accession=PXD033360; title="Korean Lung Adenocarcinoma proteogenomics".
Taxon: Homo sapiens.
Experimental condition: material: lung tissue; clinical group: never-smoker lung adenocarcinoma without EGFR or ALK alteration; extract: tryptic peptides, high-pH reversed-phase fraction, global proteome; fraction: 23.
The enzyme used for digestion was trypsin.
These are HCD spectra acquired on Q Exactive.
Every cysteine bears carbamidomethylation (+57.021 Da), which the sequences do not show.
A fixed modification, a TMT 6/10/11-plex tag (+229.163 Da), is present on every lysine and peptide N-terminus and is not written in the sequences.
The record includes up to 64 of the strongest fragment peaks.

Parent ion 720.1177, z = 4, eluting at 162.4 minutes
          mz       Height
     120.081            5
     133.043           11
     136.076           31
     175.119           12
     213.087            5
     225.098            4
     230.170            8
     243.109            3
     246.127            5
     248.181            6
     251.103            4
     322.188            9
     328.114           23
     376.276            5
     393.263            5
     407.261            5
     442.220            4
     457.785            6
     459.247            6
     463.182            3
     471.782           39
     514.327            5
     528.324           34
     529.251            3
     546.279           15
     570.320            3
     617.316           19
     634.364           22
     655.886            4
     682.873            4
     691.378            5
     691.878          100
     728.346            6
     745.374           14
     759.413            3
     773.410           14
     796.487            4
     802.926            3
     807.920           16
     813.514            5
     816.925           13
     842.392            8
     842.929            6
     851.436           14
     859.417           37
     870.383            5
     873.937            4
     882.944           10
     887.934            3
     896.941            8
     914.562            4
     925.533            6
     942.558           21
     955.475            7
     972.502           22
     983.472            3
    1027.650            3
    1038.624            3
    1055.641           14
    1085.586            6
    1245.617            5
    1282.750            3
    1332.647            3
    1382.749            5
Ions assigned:
mz,ion
120.081,F immonium
133.043,C(cam) immonium
136.076,Y immonium
175.119,y1+
213.087,int. PD
225.098,int. SH
230.170,cleaved tag
243.109,int. NQ
251.103,int. YS
322.188,y2+
328.114,int. PDD
407.261,b5++
442.220,y3-NH3+
459.247,y3+
471.782,b6++
528.324,b7++
529.251,y4-NH3+
546.279,y4+
570.320,b3-NH3+
617.316,y5+
634.364,b9++
682.873,b10-H2O++
691.878,b10++
728.346,y6-NH3+
745.374,y6+
773.410,b11++
796.487,b5-NH3+
807.920,b12-H2O++
813.514,b5+
816.925,b12++
842.392,y7-NH3+
859.417,y7+
887.934,b13-H2O++
896.941,b13++
914.562,a6+
925.533,b6-NH3+
942.558,b6+
955.475,y8-NH3+
972.502,y8+
1027.650,a7+
1038.624,b7-NH3+
1055.641,b7+
1085.586,y9+
1245.617,y10+
1332.647,y11+
1382.749,b10+
Ranked matches:
1. RNSLIELPDDYSCLLNQASHFR (99%)
Chemical formula: C122[13C]4H198N35[15N]O39S
Monoisotopic mass: 2876.4442 Da
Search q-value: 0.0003
Organism: Homo sapiens
Precursor neutral mass: 2876.442 Da
Residues the ladder does not order: R1-I5, P8-D9